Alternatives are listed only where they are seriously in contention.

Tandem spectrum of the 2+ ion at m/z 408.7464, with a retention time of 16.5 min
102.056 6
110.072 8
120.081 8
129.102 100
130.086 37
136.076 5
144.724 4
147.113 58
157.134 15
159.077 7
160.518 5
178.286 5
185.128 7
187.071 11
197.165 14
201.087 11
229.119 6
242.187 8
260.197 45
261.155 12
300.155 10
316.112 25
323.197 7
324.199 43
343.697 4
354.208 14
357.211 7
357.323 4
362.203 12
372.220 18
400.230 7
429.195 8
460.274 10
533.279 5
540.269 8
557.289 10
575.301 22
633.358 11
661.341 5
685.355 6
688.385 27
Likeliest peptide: KLDAEIK
P(correct): 0.99
Modified residues: none
Calculated monoisotopic mass: 815.4753 Da
Error: +3.6 ppm
Backbone bonds with an ion: 5 of 6
Neutral mass: 815.478 Da
Stretches of unproven order: A4-E5
Peak assignments: 102.056 is imm(E), 129.102 is y1-H2O, 130.086 is y1-NH3, 147.113 is y1, 242.187 is b2, 260.197 is y2, 300.155 is internal-LDA, 316.112 is internal-DAE, 357.211 is b3, 400.230 is precursor-NH3(2+), 429.195 is internal-LDAE, 460.274 is y4, 540.269 is b5-NH3, 557.289 is b5, 575.301 is y5, 688.385 is y6

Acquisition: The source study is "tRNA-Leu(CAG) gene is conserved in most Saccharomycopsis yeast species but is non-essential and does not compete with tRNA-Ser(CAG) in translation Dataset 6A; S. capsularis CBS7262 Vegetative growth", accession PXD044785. Organism of origin: Saccharomycopsis capsularis. Sample conditions: strain: CBS7262; material: cells; time: vegetative growth, 3 days; medium: YPD agar. Digestion enzyme: trypsin. Precursors were fragmented using HCD; instrument: Q Exactive.